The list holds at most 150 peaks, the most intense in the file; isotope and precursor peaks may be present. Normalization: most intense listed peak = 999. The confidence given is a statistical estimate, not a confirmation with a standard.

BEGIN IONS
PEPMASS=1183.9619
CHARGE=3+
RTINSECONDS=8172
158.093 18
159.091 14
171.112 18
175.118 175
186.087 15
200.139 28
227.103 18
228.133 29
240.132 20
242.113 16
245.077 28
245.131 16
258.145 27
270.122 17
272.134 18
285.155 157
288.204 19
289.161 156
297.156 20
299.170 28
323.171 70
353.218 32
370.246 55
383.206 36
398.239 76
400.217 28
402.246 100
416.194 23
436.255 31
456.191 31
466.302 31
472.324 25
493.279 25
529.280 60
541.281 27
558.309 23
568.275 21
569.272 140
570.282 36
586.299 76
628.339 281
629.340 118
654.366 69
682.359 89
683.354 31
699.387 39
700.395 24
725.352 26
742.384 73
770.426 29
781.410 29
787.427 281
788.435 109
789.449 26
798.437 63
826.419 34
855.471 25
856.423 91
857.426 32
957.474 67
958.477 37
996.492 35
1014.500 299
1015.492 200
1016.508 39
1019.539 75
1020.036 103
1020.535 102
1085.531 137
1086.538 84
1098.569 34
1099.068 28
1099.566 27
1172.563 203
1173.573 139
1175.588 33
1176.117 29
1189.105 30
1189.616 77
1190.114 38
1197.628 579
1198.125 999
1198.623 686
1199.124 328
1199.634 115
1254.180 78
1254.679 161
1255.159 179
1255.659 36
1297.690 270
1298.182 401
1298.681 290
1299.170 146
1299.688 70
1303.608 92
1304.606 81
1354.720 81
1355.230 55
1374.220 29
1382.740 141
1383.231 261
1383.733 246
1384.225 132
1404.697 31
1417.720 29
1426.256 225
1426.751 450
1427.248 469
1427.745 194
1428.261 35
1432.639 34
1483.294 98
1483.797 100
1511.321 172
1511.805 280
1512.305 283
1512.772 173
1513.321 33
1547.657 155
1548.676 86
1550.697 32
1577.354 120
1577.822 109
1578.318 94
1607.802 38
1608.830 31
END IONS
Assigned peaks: 175.118 = y1 +R, 288.204 = y2 +L, 472.324 = y4 +AL, 787.427 = y7 +GEE, 770.426 = y14²⁺, 855.471 = y16²⁺ +GL, 1019.539 = y19²⁺ +PAC[+57.0215], 1098.569 = y21²⁺ +GT, 1197.628 = y23²⁺ +PT, 1254.180 = y24²⁺ +L, 1297.690 = y25²⁺ +S, 1382.740 = y27²⁺ +GL, 1426.256 = y28²⁺ +S, 1511.321 = y30²⁺ +GL, 171.112 = b2 +IG, 285.155 = b3 +N, 398.239 = b4 +L, 529.280 = b5 +M, 586.299 = b6 +G, 699.387 = b7 +L, 1354.720 = b14, 158.093 = y1-NH3, 654.366 = y12-H2O²⁺, 1189.105 = y23-NH3²⁺, 1374.220 = y27-NH3²⁺, 1417.720 = y28-NH3²⁺, 569.272 = b6-NH3, 682.359 = b7-NH3, 826.419 = b9-NH3, 370.246 = a4, 558.309 = a6, 240.132 = int(GLS-H2O), 258.145 = int(GLS), 416.194 = int(GNLM), 700.395 = b7 13C, 788.435 = y7 13C, 1020.036 = y19²⁺ 13C, 1020.535 = y19²⁺ 13C2, 1099.068 = y21²⁺ 13C, 1099.566 = y21²⁺ 13C2, 1189.616 = y23-NH3²⁺ 13C, 1190.114 = y23-NH3²⁺ 13C2, 1198.125 = y23²⁺ 13C, 1198.623 = y23²⁺ 13C2, 1199.124 = y23²⁺ 13C3, 1254.679 = y24²⁺ 13C, 1298.182 = y25²⁺ 13C, 1298.681 = y25²⁺ 13C2, 1383.231 = y27²⁺ 13C, 1383.733 = y27²⁺ 13C2, 1384.225 = y27²⁺ 13C3, 1426.751 = y28²⁺ 13C, 1427.248 = y28²⁺ 13C2, 1427.745 = y28²⁺ 13C3
Sequence: IGNLMGLSGLSLPTGTPAC[+57.0215]GLTLLGRPDGEEALLR
Estimated confidence: high
Modified residues: carbamidomethylation on C19
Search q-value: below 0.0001
Residues the ladder does not order: I1-G2, G9-L10, P13-T14, G15-T16, P17-C19, G20-L21, T22-D28, G29-E31, A32-L33
Further peaks fit a co-eluting peptide: WTLNALVSAEEMGITSANIDEMSAGTNNPEINR/3 at m/z 1183.56, with 289.161 = y2, 402.246 = y3, 628.339 = y5, 742.384 = y6, 856.423 = y7, 957.474 = y8, 1014.500 = y9, 1085.531 = y10, 1172.563 = y11, 1303.608 = y12, 1432.639 = y13

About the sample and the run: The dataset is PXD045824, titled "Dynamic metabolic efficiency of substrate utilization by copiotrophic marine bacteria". Organisms in this study: Alteromonas macleodii and Ruegeria pomeroyi DSS-3. Sample conditions: strain: DSS-3; material: cells; medium: acetate. Peptides were generated by digestion with trypsin. Note that the instrument was Orbitrap Fusion.